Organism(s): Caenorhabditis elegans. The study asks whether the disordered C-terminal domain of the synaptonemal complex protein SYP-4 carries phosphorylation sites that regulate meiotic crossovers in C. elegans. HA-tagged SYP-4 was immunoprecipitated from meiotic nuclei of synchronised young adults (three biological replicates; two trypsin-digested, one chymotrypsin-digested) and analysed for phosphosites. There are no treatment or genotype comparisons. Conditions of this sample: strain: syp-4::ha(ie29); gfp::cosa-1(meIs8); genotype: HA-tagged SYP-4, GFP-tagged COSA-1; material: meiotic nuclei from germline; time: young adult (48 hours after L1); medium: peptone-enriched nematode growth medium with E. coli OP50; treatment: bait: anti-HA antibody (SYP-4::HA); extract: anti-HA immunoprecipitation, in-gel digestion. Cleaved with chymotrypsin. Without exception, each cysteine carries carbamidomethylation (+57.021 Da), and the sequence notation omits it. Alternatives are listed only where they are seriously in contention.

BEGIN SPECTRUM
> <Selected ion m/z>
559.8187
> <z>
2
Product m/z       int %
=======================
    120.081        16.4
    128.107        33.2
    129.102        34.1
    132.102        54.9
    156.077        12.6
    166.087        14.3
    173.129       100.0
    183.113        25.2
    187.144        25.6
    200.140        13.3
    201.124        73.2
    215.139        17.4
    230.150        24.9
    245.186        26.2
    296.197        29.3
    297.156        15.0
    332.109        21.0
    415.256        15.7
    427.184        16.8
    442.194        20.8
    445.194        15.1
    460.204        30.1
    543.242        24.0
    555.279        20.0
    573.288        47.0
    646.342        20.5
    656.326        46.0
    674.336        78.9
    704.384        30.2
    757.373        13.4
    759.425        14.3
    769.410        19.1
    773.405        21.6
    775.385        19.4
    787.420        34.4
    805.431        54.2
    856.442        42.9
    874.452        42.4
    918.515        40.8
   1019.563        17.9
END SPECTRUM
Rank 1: VTITKDDTLL - secure
Modified residues: none
Molecular formula: C49H87N11O18
Monoisotopic mass: 1117.6231 Da
Mass error: -0.2 ppm
Explained intensity: 61%
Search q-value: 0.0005
Neutral mass: 1117.623 Da
Cleavage: one end was not made by the enzyme
Order not shown by the fragments: K5-D7
Peaks accounted for: 132.10 y1; 245.19 y2; 704.38 y6; 805.43 y7; 918.52 y8; 1019.56 y9; 201.12 b2; 415.26 b4; 773.41 b7; 874.45 b8; 787.42 y7-H2O; 183.11 b2-H2O; 296.20 b3-H2O; 856.44 b8-H2O; 173.13 a2; 187.14 internal-TI-CO; 215.14 internal-TI; 230.15 internal-TK; 332.11 internal-DDT; 445.19 internal-DDTL; 460.20 internal-TKDD